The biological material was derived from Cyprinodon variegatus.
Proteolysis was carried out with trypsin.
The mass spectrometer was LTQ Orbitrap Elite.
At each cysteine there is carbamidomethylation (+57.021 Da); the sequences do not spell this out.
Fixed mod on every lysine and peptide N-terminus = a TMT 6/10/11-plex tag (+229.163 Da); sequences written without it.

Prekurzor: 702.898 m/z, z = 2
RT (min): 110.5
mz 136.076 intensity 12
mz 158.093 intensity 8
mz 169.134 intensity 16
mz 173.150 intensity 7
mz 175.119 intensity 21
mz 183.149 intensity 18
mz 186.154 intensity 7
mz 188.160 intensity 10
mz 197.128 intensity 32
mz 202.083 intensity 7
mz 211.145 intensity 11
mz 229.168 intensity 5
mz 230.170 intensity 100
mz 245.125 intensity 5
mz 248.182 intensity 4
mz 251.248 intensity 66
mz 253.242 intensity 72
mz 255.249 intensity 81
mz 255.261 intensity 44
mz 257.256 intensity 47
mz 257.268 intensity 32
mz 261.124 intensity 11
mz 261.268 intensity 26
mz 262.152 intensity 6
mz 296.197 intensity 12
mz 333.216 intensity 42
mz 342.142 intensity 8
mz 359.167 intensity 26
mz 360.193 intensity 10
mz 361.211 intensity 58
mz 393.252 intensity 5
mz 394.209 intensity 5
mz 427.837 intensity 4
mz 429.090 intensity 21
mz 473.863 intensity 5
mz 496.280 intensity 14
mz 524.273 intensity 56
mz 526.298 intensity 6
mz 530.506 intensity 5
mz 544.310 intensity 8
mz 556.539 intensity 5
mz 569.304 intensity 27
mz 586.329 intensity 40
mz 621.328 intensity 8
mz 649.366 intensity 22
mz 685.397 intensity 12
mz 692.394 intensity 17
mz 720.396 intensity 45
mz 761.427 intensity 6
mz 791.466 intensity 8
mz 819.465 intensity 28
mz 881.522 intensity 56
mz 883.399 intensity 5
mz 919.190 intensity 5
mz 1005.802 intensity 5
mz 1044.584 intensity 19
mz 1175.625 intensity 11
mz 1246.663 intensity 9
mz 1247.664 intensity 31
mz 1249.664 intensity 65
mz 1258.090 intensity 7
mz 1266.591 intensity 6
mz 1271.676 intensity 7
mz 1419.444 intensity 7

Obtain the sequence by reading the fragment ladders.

For the precursor at m/z 702.898 in charge state 2+, the neutral mass is 1403.781 Da.

y series, reading in from the C-terminus, initial value water plus a proton (19.018):
y1 175.119: +156.101 = R
y2 262.152: +87.033 = S
y? 586.329: +324.177 = a stretch that the mass alone does not identify
y? 685.397: +99.068 = V
y? 881.522: +196.125 = a gap that may be P + V (this step gives no order)
y? 1044.584: +163.062 = Y
MH+ exceeds the last y ion by 360.20, corresponding to M with the terminal +229.16

In the b series, reading runs from the N-terminus and begins at a proton (1.007):
b1 361.211: +360.204 = M with the terminal +229.16
b2 524.273: +163.062 = Y
b3 621.328: +97.055 = P
b4 720.396: +99.068 = V
b5 819.465: +99.069 = V

The steps fix MYPVV[324.177]SR, where a mass stands for residues that they leave open.

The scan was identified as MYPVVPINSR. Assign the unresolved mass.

PIN accounts for the 324.177 gap (calc. 324.180).
Whole peptide: calculated 1403.780 Da, measured 1403.781.

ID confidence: high, 99%
Matched peaks: y1 = 175.119; y2 = 262.152; y5 = 586.329; y6 = 685.397; y8 = 881.522; y9 = 1044.584; b1 = 361.211; b2 = 524.273; b3 = 621.328; b4 = 720.396; b5 = 819.465; y1-17 = 158.093; y2-17 = 245.125; y3-17 = 359.167; y5-17 = 569.304; a1 = 333.216; a2 = 496.280; a5 = 791.466; int(PVV) = 296.197; int(YPV) = 360.193; int(PVVP) = 393.252; Imm-Y = 136.076; cleaved tag = 230.170